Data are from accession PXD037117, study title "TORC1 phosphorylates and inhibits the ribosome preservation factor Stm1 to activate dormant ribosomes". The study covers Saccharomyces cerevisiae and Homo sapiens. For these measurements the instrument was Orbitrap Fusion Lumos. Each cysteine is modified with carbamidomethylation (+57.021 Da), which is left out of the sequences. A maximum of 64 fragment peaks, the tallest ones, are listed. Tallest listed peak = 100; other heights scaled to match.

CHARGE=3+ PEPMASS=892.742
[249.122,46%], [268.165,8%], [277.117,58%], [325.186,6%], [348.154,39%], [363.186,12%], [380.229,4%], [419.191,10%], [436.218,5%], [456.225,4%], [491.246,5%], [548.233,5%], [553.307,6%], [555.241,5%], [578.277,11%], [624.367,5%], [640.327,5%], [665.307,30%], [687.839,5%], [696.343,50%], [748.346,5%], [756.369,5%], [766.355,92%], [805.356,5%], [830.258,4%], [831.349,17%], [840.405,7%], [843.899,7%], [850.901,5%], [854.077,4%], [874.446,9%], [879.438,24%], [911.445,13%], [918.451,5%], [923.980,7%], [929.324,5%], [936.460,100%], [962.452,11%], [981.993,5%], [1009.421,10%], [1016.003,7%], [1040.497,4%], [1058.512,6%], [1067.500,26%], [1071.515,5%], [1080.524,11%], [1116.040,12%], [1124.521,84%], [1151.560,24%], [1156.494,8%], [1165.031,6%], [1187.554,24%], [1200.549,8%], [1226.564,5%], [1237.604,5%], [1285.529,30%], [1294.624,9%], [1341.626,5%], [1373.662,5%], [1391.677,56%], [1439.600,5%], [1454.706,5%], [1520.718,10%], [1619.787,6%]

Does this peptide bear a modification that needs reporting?
Yes, the following: phosphorylation on S6.

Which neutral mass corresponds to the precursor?
The value is 2675.204 Da, the product of (m/z − 1.00728) and 3.

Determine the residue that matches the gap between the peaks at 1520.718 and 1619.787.
The two peaks differ by 99.069; this matches valine (V), residue mass 99.068.

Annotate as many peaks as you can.
- y3+, 363.19
- y4+, 491.25
- y5+, 578.28
- y6+, 665.31
- y7+, 766.36
- y8+, 879.44
- y9+, 936.46
- y10+, 1067.50
- y11+, 1124.52
- y12+, 1237.60
- y13+, 1294.62
- y14+, 1391.68
- y14++, 696.34
- y15+, 1520.72
- y16+, 1619.79
- y17++, 874.45
- y18++, 923.98
- y22++, 1165.03
- y23++, 1200.55
- b2+, 277.12
- b3+, 348.15
- b4+, 419.19
- b5+, 548.23
- b7+, 830.26
- b8+, 929.32
- b10+, 1156.49
- b11+, 1285.53
- b13+, 1439.60
- b15++, 805.36
- y7-H2O+, 748.35
- y9-H2O+, 918.45
- y14-H2O+, 1373.66
- y20-H3PO4++, 1016.00
- y21-H3PO4++, 1080.52
- y22-H3PO4++, 1116.04
- y23-H3PO4++, 1151.56
- b8-H3PO4+, 831.35
- b10-H3PO4+, 1058.51
- b11-H3PO4+, 1187.55
- b13-H3PO4+, 1341.63
- b14-H3PO4+, 1454.71
- b15-H3PO4++, 756.37
- a2+, 249.12
- internal PGL, 268.17
- internal PGLG, 325.19
- internal PGLGM, 456.23

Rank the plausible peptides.
1. FEAAES[Phospho]DVKVEPGLGMGITSSQSEK: almost certain, 99%

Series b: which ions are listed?
b2, b3, b4, b5, b7, b8, b10, b11, b13 and b15.